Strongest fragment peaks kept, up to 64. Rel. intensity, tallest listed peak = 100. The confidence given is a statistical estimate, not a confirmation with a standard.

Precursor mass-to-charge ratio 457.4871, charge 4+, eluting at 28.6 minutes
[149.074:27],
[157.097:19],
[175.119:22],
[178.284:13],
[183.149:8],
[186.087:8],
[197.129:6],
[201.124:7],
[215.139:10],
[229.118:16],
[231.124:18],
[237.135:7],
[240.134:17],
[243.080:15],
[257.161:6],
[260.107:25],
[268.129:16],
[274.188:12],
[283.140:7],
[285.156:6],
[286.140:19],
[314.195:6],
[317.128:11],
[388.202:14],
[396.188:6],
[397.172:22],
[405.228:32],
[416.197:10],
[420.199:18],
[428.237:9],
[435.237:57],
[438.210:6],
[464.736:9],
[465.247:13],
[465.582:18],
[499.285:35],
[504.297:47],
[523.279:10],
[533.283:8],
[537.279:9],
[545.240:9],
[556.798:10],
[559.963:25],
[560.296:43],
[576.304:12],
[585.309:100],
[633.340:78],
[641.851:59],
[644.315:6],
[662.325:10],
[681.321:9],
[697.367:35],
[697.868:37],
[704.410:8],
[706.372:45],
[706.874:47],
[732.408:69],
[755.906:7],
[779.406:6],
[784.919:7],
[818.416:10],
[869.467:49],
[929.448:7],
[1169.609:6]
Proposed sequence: MQGVEIGDKHVEVMVR
Confidence: high
Theoretical neutral mass: 1825.9179 Da
Share of listed intensity explained: 75%
Cleavages seen: 14 of 15
Peak annotations:
[149.074:27] = n/a,
[157.097:19] = int GV,
[175.119:22] = y1,
[178.284:13] = n/a,
[183.149:8] = n/a,
[186.087:8] = int QG,
[197.129:6] = n/a,
[201.124:7] = int VE-CO,
[215.139:10] = n/a,
[229.118:16] = int VE,
[231.124:18] = n/a,
[237.135:7] = int HV,
[240.134:17] = n/a,
[243.080:15] = b2-NH3,
[257.161:6] = y2-NH3,
[260.107:25] = b2,
[268.129:16] = int GVE-H2O,
[274.188:12] = y2,
[283.140:7] = n/a,
[285.156:6] = int QGV,
[286.140:19] = int GVE,
[314.195:6] = n/a,
[317.128:11] = b3,
[388.202:14] = y3-NH3,
[396.188:6] = n/a,
[397.172:22] = n/a,
[405.228:32] = y3,
[416.197:10] = b4,
[420.199:18] = n/a,
[428.237:9] = y11+++,
[435.237:57] = y7++,
[438.210:6] = int GDKH,
[464.736:9] = n/a,
[465.247:13] = int HVEV,
[465.582:18] = n/a,
[499.285:35] = y8++,
[504.297:47] = y4,
[523.279:10] = y14+++,
[533.283:8] = n/a,
[537.279:9] = n/a,
[545.240:9] = b5,
[556.798:10] = y9++,
[559.963:25] = n/a,
[560.296:43] = n/a,
[576.304:12] = y10-H2O++,
[585.309:100] = y10++,
[633.340:78] = y5,
[641.851:59] = y11++,
[644.315:6] = n/a,
[662.325:10] = b12++,
[681.321:9] = n/a,
[697.367:35] = y12-H2O++,
[697.868:37] = y12-H2O++ M+1,
[704.410:8] = n/a,
[706.372:45] = y12++,
[706.874:47] = y12++ M+1,
[732.408:69] = y6,
[755.906:7] = y13++,
[779.406:6] = n/a,
[784.919:7] = n/a,
[818.416:10] = n/a,
[869.467:49] = y7,
[929.448:7] = n/a,
[1169.609:6] = y10

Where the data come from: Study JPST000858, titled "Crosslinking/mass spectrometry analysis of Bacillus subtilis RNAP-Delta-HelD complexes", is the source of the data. The sample: organism: Bacillus subtilis; material: purified RNA polymerase complex; genotype: RNAP from helD and rpoE (delta) deletion strain; treatment: none (RNAP alone); extract: SEC-enriched crosslinked peptides; fraction: SEC fraction 8. The proteins underwent trypsin digestion. Recorded on Orbitrap Fusion Lumos.